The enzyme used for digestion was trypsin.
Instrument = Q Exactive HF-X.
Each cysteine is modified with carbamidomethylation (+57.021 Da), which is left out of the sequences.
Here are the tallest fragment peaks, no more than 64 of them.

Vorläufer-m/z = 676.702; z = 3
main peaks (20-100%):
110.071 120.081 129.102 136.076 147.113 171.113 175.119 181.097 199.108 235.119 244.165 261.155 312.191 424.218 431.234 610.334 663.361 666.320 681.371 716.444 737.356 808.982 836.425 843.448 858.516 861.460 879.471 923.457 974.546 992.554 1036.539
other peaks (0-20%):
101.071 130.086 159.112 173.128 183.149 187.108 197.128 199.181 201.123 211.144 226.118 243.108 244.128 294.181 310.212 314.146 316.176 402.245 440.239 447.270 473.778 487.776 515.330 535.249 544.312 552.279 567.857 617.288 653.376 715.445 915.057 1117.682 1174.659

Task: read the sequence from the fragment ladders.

Given a precursor m/z of 676.702 and a charge of 3+, the neutral mass equals 2027.084 Da.

In the y series, reading runs from the C-terminus and begins at water plus a proton (19.018):
y1 147.113: +128.095 = K
y2 261.155: +114.042 = N
y3 424.218: +163.063 = Y
y4 552.279: +128.061 = Q
y5 666.320: +114.041 = N
y6 737.356: +71.036 = A
y7 836.425: +99.069 = V
y8 923.457: +87.032 = S
y9 1036.539: +113.082 = L/I
From: last y ion; to: whole peptide (MH+); difference: 991.55 = a gap of unknown composition

b ions in order from the N-terminus, measured from a proton (1.007):
b2 235.119: +234.112 = perhaps A + Y, or F + S, or H + P (order unknown)
b4 447.270: +212.151 = perhaps L/I + V (order unknown)
b5 610.334: +163.064 = Y
b6 681.371: +71.037 = A
b8 879.471: +198.100 = perhaps P + T (order unknown)
b9 992.554: +113.083 = L/I

The steps fix [234.112][212.151]YA[198.100]LLSVANQYNK, where a mass stands for residues that they leave open. Any L could be I.

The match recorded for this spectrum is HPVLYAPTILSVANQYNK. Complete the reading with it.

The gap of 234.112 is HP, calculated 234.112.
The gap of 212.151 is VL, calculated 212.152.
The gap of 198.100 is PT, calculated 198.100.
Peptide mass: 2027.084 Da (calculated).

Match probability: 0.99
Ion assignments: y1 at 147.113 | y2 at 261.155 | y3 at 424.218 | y4 at 552.279 | y5 at 666.320 | y6 at 737.356 | y7 at 836.425 | y8 at 923.457 | y9 at 1036.539 | b2 at 235.119 | b4 at 447.270 | b5 at 610.334 | b6 at 681.371 | b8 at 879.471 | b8²⁺ at 440.239 | b9 at 992.554 | y1-H2O at 129.102 | y1-NH3 at 130.086 | y2-NH3 at 244.128 | y4-NH3 at 535.249 | b3-H2O at 316.176 | b6-H2O at 663.361 | b8-H2O at 861.460 | b8-H2O²⁺ at 431.234 | b9-H2O at 974.546 | b9-H2O²⁺ at 487.776 | b10-H2O²⁺ at 544.312 | b11-H2O at 1174.659 | a6 at 653.376 | internal SV-CO at 159.112 | internal VA at 171.113 | internal LS-CO at 173.128 | internal PT-H2O at 181.097 | internal SV at 187.108 | internal PV at 197.128 | internal PT at 199.108 | internal LS at 201.123 | internal NQ at 243.108 | internal PTI-H2O at 294.181 | internal PVL at 310.212 | internal PTI at 312.191 | internal ANQ at 314.146 | immonium Q at 101.071 | immonium H at 110.071 | immonium Y at 136.076